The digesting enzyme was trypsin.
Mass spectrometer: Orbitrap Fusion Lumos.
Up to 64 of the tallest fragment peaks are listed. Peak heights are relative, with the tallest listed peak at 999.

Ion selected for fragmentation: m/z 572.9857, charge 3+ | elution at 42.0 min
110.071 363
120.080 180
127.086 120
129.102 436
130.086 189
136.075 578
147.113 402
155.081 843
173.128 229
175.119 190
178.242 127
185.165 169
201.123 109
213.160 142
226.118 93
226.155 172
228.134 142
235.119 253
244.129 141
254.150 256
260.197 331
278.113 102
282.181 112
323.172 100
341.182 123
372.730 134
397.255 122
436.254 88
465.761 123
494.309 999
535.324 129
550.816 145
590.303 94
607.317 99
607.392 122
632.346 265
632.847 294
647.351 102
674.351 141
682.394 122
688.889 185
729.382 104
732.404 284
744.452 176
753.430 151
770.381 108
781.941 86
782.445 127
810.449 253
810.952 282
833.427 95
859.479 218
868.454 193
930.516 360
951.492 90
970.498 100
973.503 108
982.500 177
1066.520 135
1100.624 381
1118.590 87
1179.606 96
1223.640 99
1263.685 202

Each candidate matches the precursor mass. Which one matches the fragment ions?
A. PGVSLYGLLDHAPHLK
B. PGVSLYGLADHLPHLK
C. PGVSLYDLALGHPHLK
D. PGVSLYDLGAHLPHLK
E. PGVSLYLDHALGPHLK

B

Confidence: 99%
Ions assigned: H immonium at 110.071; a2+ at 127.086; y1-H2O+ at 129.102; y1-NH3+ at 130.086; Y immonium at 136.075; y1+ at 147.113; b2+ at 155.081; internal-SL-CO at 173.128; internal-SL at 201.123; internal-GVS-H2O at 226.118; a3+ at 226.155; internal-PH at 235.119; internal-GVS at 244.129; b3+ at 254.150; y2+ at 260.197; b4-H2O+ at 323.172; b4+ at 341.182; y6++ at 372.730; y3+ at 397.255; b5-H2O+ at 436.254; y8++ at 465.761; y4+ at 494.309; y10++ at 550.816; y5+ at 607.392; y11++ at 632.346; y11++ M+1 at 632.847; b7+ at 674.351; y12++ at 688.889; b14++ at 729.382; y13++ at 732.404; y6+ at 744.452; y14++ at 781.941; y14++ M+1 at 782.445; y15++ at 810.449; y15++ M+1 at 810.952; y7+ at 859.479; y8+ at 930.516; b10+ at 973.503; y10+ at 1100.624; b12+ at 1223.640; y11+ at 1263.685